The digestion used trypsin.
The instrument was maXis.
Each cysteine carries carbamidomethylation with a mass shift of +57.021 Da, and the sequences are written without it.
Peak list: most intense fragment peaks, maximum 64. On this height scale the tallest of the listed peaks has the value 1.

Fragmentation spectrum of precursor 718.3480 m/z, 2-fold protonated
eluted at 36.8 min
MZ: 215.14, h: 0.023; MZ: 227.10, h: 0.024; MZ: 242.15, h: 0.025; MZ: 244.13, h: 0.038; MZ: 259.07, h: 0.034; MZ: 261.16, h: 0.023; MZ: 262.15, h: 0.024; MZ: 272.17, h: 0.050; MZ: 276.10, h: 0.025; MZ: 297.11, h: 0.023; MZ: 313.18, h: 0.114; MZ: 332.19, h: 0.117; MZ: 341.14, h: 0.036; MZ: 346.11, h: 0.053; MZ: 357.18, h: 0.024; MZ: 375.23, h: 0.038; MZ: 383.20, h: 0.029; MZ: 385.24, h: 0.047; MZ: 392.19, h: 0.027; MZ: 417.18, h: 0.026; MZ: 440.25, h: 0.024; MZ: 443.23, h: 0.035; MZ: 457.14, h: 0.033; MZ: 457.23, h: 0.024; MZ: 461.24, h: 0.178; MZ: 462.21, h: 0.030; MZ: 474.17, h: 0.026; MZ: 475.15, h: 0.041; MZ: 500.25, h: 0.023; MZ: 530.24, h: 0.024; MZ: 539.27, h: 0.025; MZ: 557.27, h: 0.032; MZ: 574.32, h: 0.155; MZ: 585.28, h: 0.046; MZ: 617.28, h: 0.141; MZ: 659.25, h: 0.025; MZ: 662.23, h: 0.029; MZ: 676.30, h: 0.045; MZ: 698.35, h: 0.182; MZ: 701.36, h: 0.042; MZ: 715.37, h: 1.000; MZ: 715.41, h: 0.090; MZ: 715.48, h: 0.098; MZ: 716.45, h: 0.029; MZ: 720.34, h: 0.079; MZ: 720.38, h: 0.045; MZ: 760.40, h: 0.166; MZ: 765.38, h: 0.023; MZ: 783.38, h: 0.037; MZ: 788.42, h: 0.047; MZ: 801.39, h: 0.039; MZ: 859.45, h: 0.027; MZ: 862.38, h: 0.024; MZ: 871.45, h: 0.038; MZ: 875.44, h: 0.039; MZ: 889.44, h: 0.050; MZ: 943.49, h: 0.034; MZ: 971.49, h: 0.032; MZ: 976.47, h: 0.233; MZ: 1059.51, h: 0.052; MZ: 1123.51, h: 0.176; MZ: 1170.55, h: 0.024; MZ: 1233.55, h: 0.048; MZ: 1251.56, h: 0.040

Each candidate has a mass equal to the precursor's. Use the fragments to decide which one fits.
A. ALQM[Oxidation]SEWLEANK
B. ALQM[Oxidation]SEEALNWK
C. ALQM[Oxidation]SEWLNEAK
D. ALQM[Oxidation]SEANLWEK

Chosen: A (ALQM[Oxidation]SEWLEANK).

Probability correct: 0.99
Fragment matches:
* 244.13 = y2-17
* 261.16 = y2
* 313.18 = b3
* 332.19 = y3
* 443.23 = y4-18
* 461.24 = y4
* 500.25 = internal WLEA
* 530.24 = b5-17
* 574.32 = y5
* 617.28 = y10-18^2
* 676.30 = b6
* 760.40 = y6
* 862.38 = b7
* 889.44 = y7
* 976.47 = y8
* 1059.51 = y9-64
* 1123.51 = y9
* 1233.55 = y10-18
* 1251.56 = y10